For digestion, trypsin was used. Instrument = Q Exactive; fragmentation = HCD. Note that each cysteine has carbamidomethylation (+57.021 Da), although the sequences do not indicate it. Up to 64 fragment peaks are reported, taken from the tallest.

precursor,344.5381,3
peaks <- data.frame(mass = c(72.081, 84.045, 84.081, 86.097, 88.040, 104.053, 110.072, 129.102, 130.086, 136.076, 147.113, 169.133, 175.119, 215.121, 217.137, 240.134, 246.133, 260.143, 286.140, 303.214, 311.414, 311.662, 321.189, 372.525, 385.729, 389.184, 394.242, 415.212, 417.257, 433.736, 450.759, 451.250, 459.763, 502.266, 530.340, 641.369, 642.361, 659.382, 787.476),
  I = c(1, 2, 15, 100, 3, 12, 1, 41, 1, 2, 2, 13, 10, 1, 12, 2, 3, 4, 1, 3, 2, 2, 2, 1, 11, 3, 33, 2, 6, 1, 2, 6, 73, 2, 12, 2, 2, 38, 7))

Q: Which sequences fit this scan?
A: LMGISIRNK
Confidence: probable, 95%

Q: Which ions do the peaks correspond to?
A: 86.097 (imm(L/I)); 459.763 (y8++); 129.102 (y1-H2O+); 394.242 (y7++); 84.081 (imm(K-NH3)); 530.340 (y4+); 217.137 (a2+); 104.053 (imm(M)); 385.729 (y7-NH3++); 787.476 (y7+); 451.250 (y8-NH3++); 417.257 (y3+); 389.184 (internal-MGIS); 450.759 (y8-H2O++); 502.266 (b5+); 147.113 (y1+); 130.086 (y1-NH3+)